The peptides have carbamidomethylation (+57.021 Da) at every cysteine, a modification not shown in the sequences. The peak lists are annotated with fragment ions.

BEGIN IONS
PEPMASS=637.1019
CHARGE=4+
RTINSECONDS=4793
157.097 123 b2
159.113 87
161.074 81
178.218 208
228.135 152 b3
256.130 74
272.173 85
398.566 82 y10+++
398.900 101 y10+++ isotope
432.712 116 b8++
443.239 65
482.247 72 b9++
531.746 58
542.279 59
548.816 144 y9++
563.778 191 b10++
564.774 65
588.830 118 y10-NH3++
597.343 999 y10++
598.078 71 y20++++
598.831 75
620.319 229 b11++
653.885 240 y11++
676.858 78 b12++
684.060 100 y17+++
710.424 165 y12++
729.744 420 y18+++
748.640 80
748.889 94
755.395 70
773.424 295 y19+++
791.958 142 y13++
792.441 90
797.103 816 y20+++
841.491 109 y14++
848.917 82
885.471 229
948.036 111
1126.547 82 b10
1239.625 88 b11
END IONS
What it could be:
  GVAMHRPDVYLLPPAREQLNLR - 90%
PTMs: none | Formula: C113H185N35O30S | Monoisotopic mass: 2544.3747 Da | Precursor mass error: +1.5 ppm | Intensity explained: 75% | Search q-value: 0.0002 | Measured neutral mass: 2544.378 Da | Stretches of unproven order: G1-V2, R6-D8, P14-R22

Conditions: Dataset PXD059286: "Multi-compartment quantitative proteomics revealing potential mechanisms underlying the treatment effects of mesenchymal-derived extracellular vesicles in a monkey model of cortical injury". Sample origin: Macaca mulatta. Sample details: material: depleted plasma; health: cortical injury of primary motor cortex; time: 14 days after injury (before second infusion). Cleaved with trypsin. The instrument was Orbitrap Fusion Lumos, and the fragmentation method was HCD.